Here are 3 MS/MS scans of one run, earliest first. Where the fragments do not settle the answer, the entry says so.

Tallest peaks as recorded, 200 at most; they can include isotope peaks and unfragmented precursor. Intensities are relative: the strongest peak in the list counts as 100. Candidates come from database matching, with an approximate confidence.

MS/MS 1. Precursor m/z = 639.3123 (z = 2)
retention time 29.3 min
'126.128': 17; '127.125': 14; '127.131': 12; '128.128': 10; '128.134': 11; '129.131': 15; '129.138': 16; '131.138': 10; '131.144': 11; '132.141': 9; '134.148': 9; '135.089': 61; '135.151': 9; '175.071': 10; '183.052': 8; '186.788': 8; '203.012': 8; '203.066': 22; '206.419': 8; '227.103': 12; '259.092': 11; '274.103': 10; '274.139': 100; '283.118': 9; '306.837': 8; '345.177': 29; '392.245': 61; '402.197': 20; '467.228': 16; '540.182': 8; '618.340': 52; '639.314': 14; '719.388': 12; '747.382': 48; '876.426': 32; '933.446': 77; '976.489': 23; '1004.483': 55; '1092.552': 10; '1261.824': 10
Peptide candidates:
1. (tmtpro)-SPEEEGAVS(-h2o)S - 0.45
2. (tmtpro)-SPEEEGAVSS(-h2o) - 0.45
Too few site-determining ions to place the modification firmly.
Species: Homo sapiens
Matched peaks, assuming the first: 175.07 [y2], 274.14 [y3], 345.18 [y4], 402.20 [y5], 392.25 [b1], 618.34 [b3], 747.38 [b4], 876.43 [b5], 933.45 [b6], 1004.48 [b7], 719.39 [a4], 976.49 [a7], 639.31 [parent²⁺], 227.10 [internal PE], 259.09 [internal EE], 126.13 [reporter], 127.13 [reporter], 127.13 [reporter], 128.13 [reporter], 128.13 [reporter], 129.13 [reporter], 129.14 [reporter], 131.14 [reporter], 131.14 [reporter], 132.14 [reporter], 134.15 [reporter], 135.15 [reporter]

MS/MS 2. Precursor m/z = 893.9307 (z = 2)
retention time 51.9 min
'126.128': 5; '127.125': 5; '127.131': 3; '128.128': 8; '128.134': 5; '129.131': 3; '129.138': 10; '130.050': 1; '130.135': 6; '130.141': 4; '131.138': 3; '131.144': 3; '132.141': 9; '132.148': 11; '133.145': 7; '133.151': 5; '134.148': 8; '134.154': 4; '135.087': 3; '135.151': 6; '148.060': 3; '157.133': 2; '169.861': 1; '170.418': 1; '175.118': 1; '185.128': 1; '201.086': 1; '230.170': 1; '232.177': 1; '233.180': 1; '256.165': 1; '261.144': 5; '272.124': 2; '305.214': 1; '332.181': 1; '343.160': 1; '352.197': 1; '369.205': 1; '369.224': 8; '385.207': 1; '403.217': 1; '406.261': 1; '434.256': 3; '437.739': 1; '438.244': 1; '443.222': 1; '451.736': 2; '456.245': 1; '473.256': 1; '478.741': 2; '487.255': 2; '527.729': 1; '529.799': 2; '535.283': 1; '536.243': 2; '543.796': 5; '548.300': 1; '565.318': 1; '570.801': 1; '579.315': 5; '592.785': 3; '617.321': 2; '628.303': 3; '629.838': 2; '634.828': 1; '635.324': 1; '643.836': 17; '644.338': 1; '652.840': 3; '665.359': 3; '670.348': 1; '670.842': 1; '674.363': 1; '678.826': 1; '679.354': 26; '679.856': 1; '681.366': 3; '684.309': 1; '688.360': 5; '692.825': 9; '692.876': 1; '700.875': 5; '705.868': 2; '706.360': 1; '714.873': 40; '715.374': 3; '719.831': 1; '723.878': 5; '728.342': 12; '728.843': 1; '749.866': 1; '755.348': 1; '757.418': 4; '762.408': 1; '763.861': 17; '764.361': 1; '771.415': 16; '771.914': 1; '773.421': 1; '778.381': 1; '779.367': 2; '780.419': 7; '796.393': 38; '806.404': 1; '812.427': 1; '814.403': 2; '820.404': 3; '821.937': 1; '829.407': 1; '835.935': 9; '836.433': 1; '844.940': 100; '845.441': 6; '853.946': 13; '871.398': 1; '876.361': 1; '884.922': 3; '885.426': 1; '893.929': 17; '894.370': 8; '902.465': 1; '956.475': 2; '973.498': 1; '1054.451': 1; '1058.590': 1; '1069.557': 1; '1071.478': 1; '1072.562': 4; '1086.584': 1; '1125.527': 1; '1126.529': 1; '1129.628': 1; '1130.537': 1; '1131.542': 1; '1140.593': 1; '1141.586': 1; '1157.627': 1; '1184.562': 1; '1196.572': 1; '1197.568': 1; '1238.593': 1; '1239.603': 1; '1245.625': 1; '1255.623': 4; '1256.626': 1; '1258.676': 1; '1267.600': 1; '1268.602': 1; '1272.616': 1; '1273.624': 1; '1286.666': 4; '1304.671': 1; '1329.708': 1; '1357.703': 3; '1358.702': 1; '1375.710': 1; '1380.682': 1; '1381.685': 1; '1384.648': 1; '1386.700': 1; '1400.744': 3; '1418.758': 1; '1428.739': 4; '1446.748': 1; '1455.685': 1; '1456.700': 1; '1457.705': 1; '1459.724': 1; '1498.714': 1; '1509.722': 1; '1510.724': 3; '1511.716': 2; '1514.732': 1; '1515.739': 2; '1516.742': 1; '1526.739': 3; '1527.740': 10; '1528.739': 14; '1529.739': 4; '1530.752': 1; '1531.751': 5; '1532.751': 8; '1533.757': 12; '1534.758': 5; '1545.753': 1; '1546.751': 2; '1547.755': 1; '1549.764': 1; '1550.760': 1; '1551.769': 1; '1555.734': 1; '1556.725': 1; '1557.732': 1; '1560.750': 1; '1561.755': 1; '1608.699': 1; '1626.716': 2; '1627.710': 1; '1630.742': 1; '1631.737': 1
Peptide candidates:
1. (tmtpro)-ENS(ph)REALAEAALE - 0.99
Mods: a TMTpro tag on the N-terminus and phosphorylation on S3
Matched intensity: 63%
Species: Homo sapiens
Order not fixed by the main ion series: E5-A6
Matched peaks: 148.06 [y1], 261.14 [y2], 332.18 [y3], 403.22 [y4], 1072.56 [y10], 434.26 [b1], 548.30 [b2], 871.40 [b4], 1071.48 [b6], 536.24 [b6²⁺], 1184.56 [b7], 592.79 [b7²⁺], 628.30 [b8²⁺], 1384.65 [b9], 692.83 [b9²⁺], 1455.69 [b10], 728.34 [b10²⁺], 763.86 [b11²⁺], 820.40 [b12²⁺], 130.05 [y1-H2O], 385.21 [y4-H2O], 1141.59 [y11-H3PO4], 617.32 [b3-H3PO4], 773.42 [b4-H3PO4], 902.47 [b5-H3PO4], 973.50 [b6-H3PO4], 1054.45 [b6-NH3], 487.26 [b6-H3PO4²⁺], 527.73 [b6-NH3²⁺], 1086.58 [b7-H3PO4], 543.80 [b7-H3PO4²⁺], 1157.63 [b8-H3PO4], 579.32 [b8-H3PO4²⁺], 1286.67 [b9-H3PO4], 643.84 [b9-H3PO4²⁺], 684.31 [b9-NH3²⁺], 1357.70 [b10-H3PO4], 679.35 [b10-H3PO4²⁺], 719.83 [b10-NH3²⁺], 1428.74 [b11-H3PO4], 714.87 [b11-H3PO4²⁺], 755.35 [b11-NH3²⁺], 771.42 [b12-H3PO4²⁺], 406.26 [a1], 844.94 [parent-H3PO4²⁺], 884.92 [parent-H2O²⁺], 893.93 [parent²⁺], 157.13 [internal AL-CO], 185.13 [internal AL], 201.09 [internal EA], 256.17 [internal ALA], 272.12 [internal AEA], 343.16 [internal AEAA], 305.21 [whole tag], 126.13 [reporter], 127.13 [reporter], 127.13 [reporter], 128.13 [reporter], 128.13 [reporter], 129.13 [reporter], 129.14 [reporter], 130.14 [reporter], 130.14 [reporter], 131.14 [reporter], 131.14 [reporter], 132.14 [reporter], 132.15 [reporter], 133.15 [reporter], 133.15 [reporter], 134.15 [reporter], 134.15 [reporter], 135.15 [reporter], 644.34 [b9-H3PO4²⁺ isotope], 679.86 [b10-H3PO4²⁺ isotope], 715.37 [b11-H3PO4²⁺ isotope], 728.84 [b10²⁺ isotope], 764.36 [b11²⁺ isotope], 771.91 [b12-H3PO4²⁺ isotope], 845.44 [parent-H3PO4²⁺ isotope], 885.43 [parent-H2O²⁺ isotope], 1358.70 [b10-H3PO4 isotope], 1456.70 [b10 isotope], 1457.71 [b10 2nd isotope]

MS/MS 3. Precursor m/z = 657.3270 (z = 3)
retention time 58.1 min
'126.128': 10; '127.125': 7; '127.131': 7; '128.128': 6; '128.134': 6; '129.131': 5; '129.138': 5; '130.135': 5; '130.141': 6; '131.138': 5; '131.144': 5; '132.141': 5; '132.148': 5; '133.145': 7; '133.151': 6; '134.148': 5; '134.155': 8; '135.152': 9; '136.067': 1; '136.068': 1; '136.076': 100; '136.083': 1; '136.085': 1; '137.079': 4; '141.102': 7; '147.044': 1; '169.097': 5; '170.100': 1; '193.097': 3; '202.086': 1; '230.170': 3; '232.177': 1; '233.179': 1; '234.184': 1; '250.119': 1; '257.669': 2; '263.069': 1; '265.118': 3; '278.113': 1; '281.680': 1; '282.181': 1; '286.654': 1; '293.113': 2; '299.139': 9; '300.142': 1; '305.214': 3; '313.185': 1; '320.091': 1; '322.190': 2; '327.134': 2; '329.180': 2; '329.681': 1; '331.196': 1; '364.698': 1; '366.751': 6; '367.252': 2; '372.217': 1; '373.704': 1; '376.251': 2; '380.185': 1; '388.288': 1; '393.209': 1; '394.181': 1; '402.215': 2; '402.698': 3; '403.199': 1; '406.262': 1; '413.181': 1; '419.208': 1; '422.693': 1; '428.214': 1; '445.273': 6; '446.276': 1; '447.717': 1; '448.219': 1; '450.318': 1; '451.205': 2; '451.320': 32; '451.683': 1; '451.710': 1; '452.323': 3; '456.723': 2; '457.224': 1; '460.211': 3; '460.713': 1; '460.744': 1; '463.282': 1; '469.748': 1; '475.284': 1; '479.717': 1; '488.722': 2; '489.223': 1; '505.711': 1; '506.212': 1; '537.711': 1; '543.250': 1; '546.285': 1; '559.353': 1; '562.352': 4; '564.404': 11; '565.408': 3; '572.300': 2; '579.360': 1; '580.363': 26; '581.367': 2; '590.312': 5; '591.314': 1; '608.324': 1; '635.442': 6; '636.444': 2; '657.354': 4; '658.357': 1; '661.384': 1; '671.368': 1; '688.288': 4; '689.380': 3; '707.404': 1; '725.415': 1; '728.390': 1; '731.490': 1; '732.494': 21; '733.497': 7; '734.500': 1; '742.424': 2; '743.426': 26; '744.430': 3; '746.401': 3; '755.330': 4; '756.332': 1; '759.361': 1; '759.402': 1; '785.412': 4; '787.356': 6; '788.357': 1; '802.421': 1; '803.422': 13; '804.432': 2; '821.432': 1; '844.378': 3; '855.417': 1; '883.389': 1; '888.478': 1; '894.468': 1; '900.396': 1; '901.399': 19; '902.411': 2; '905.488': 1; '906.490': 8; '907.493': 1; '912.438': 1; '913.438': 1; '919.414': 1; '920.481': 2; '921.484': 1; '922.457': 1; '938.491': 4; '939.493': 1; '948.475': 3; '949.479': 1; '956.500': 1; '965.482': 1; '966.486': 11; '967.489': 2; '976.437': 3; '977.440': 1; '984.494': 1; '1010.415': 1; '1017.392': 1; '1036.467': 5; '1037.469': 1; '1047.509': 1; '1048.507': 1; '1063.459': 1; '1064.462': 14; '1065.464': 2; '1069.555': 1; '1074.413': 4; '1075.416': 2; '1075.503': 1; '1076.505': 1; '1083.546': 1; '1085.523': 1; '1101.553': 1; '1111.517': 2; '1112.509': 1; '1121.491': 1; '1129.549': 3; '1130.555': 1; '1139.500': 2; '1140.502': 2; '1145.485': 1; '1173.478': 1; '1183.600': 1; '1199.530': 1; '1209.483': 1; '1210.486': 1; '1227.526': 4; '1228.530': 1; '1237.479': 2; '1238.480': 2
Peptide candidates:
1. (tmtpro)-AS(ph)PDM(ox)DGYPALK(tmtpro) with an M+1 precursor - 0.99
Mods: a TMTpro tag on the N-terminus, phosphorylation on S2, oxidation on M5 and a TMTpro tag on K12
Matched intensity: 54%
Species: Homo sapiens
Order not fixed by the main ion series: P3-D4, M5-D6
Matched peaks: 451.32 [y1], 564.40 [y2], 635.44 [y3], 732.49 [y4], 366.75 [y4²⁺], 376.25 [b1], 543.25 [b2], 755.33 [b4], 1017.39 [b6], 1074.41 [b7], 1237.48 [b8], 445.27 [b2-H3PO4], 919.41 [b6-H3PO4], 976.44 [b7-H3PO4], 1010.42 [b7-CH4SO], 1139.50 [b8-H3PO4], 1173.48 [b8-CH4SO], 1209.48 [a8], 141.10 [internal PA-CO], 169.10 [internal PA], 263.07 [internal DM(ox)], 282.18 [internal PAL], 320.09 [internal M(ox)DG], 136.08 [imm Y], 305.21 [whole tag], 126.13 [reporter], 127.13 [reporter], 127.13 [reporter], 128.13 [reporter], 128.13 [reporter], 129.13 [reporter], 129.14 [reporter], 130.14 [reporter], 130.14 [reporter], 131.14 [reporter], 131.14 [reporter], 132.14 [reporter], 132.15 [reporter], 133.15 [reporter], 133.15 [reporter], 134.15 [reporter], 134.16 [reporter], 135.15 [reporter], 137.08 [imm Y isotope], 170.10 [internal PA isotope], 367.25 [y4²⁺ isotope], 446.28 [b2-H3PO4 isotope], 452.32 [y1 isotope], 565.41 [y2 isotope], 636.44 [y3 isotope], 733.50 [y4 isotope], 734.50 [y4 2nd isotope], 756.33 [b4 isotope], 977.44 [b7-H3PO4 isotope], 1075.42 [b7 isotope], 1140.50 [b8-H3PO4 isotope], 1210.49 [a8 isotope], 1238.48 [b8 isotope]

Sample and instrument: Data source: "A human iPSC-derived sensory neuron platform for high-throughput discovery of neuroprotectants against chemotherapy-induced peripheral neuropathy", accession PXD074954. The sample originates from Homo sapiens. Conditions of this sample: run type: fraction series; extract: Fe-NTA phosphopeptide enrichment; fraction: 6. The digest was prepared with trypsin. Recorded with HCD fragmentation (instrument: Orbitrap Ascend).